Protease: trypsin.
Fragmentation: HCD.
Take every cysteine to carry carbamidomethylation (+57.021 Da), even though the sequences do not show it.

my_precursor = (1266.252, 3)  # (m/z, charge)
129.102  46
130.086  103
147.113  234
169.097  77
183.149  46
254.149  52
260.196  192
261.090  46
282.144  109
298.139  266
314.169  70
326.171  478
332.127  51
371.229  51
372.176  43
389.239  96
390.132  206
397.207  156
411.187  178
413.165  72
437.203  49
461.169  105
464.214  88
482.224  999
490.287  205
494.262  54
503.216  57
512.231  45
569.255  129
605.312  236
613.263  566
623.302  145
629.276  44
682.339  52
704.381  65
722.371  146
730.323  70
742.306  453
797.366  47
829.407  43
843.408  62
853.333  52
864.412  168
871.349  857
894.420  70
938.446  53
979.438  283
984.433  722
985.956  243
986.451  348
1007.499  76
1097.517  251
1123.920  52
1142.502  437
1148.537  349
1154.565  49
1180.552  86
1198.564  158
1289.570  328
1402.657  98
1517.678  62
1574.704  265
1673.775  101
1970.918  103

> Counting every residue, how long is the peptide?
The peptide is 34 residues long.

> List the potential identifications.
* (pyro)-QGLEAMEEILTSSEPLDPAEVGDLFYDCVDTEIK 0.99

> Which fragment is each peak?
129.102  y1-18
130.086  y1-17
147.113  y1
169.097  internal PA
254.149  a3
260.196  y2
261.090  internal ME
282.144  b3
298.139  internal PAE
314.169  internal LEA
326.171  internal PLD
332.127  internal EAM
371.229  y3-18
372.176  internal EEI
389.239  y3
390.132  internal MEE
397.207  internal LDPA
411.187  b4
413.165  internal DPAE
461.169  internal EAME
464.214  b5-18
482.224  b5
490.287  y4
494.262  internal PLDPA
503.216  internal MEEI
569.255  internal PAEVGD
605.312  y5
613.263  b6
623.302  internal PLDPAE
704.381  y6
742.306  b7
853.333  b8-18
864.412  y7
871.349  b8
979.438  y8
984.433  b9
985.956  y17^2+
986.451  y17^2+ 13C
1097.517  b10
1142.502  y9
1148.537  y20^2+
1180.552  b11-18
1198.564  b11
1289.570  y10
1402.657  y11
1517.678  y12
1574.704  y13
1673.775  y14
1970.918  y17

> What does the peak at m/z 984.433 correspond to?
Ion b9 is the peak at m/z 984.433: the first 9 residues (QGLEAMEEI), charge 1+.

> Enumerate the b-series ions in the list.
b3, b4, b5, b6, b7, b8, b9, b10 and b11.